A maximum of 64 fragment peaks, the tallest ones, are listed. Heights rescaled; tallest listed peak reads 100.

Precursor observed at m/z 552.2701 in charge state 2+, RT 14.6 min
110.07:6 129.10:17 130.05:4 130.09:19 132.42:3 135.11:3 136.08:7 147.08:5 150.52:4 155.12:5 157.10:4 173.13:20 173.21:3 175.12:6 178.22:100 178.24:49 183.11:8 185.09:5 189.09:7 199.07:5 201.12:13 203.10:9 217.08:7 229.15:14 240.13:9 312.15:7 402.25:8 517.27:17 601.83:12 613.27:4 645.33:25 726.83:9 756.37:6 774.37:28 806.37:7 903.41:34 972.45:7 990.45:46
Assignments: 147.08 (y1 +Q), 402.25 (y3 +RV), 517.27 (y4 +D), 645.33 (y5 +Q), 774.37 (y6 +E), 903.41 (y7 +E), 990.45 (y8 +S), 201.12 (b2 +LS), 130.05 (y1-17), 756.37 (y6-18), 183.11 (b2-18), 312.15 (b3-18), 173.13 (a2), 189.09 (int(SE-28)), 199.07 (int(SE-18)), 217.08 (int(SE))
First choice: LSEEQDRVQ [confident]
PTMs: none
Calculated mass: 1102.5255 Da
Precursor error: +0.2 ppm
Share of listed intensity explained: 45%
Backbone bonds with an ion: 7 of 8
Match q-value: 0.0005
Precursor neutral mass: 1102.526 Da
Residues the ladder does not order: R7-V8

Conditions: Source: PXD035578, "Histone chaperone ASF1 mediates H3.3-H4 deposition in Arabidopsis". Organism(s): Arabidopsis thaliana. Sample details: strain: Col-0; method: IP-MS, 140 min gradient, Orbitrap. Cleaved with trypsin. Fragmentation was carried out by HCD.